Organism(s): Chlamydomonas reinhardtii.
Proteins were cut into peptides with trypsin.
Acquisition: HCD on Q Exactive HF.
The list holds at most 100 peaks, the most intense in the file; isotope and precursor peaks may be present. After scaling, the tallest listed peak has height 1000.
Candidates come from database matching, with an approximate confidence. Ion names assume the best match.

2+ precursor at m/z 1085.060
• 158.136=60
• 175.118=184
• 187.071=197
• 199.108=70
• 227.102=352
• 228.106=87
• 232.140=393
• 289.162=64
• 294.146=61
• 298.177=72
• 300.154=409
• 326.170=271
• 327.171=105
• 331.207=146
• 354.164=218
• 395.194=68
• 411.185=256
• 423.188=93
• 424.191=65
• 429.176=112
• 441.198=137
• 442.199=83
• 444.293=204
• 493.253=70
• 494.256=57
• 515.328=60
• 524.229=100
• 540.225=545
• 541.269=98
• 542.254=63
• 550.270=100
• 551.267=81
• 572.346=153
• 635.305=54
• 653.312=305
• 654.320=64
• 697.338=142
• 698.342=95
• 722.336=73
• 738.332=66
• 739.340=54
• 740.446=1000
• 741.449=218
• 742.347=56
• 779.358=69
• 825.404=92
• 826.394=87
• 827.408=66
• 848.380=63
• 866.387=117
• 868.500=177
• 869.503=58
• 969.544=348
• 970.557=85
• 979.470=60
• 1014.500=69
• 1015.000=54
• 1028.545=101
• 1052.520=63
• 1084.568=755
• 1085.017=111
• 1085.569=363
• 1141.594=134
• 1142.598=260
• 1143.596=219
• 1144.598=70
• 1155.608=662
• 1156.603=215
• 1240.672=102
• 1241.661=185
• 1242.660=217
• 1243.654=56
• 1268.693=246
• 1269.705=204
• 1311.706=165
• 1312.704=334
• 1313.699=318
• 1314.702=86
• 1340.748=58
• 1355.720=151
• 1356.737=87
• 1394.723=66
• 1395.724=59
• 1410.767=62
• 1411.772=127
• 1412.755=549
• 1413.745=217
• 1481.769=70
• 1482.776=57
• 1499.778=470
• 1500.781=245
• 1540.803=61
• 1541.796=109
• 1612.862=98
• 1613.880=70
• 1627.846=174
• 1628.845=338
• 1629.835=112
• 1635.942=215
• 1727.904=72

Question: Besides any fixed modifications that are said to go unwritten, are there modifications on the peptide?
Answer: No, there is none to report.

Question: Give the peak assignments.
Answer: 175.118 (y1 +R), 232.140 (y2 +G), 331.207 (y3 +V), 444.293 (y4 +L), 515.328 (y5 +A), 572.346 (y6 +G), 740.446 (y8 +PA), 868.500 (y9 +Q), 969.544 (y10 +T), 1155.608 (y12 +AD), 1268.693 (y13 +L), 1355.720 (y14 +S), 1412.755 (y15 +G), 1499.778 (y16 +S), 1612.862 (y17 +L), 1014.500 (b10), 1394.723 (y15-H2O), 1481.769 (y16-H2O), 354.164 (b3-NH3), 411.185 (b4-NH3), 540.225 (b5-NH3), 653.312 (b6-NH3), 187.071 (GE internal), 300.154 (ELG internal), 654.320 (b6-NH3 M+1), 741.449 (y8 M+1), 869.503 (y9 M+1), 1156.603 (y12 M+1), 1269.705 (y13 M+1), 1395.724 (y15-H2O M+1), 1482.776 (y16-H2O M+1), 1500.781 (y16 M+1)

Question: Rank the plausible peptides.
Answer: {"QELGELSGSLADTQPAGALVGR": "near certain"}

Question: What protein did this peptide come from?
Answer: RNA cytidine acetyltransferase (CHLRE_03g192850v5, A0A2K3DYI2), residues 236 to 257.

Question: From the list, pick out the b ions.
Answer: b10.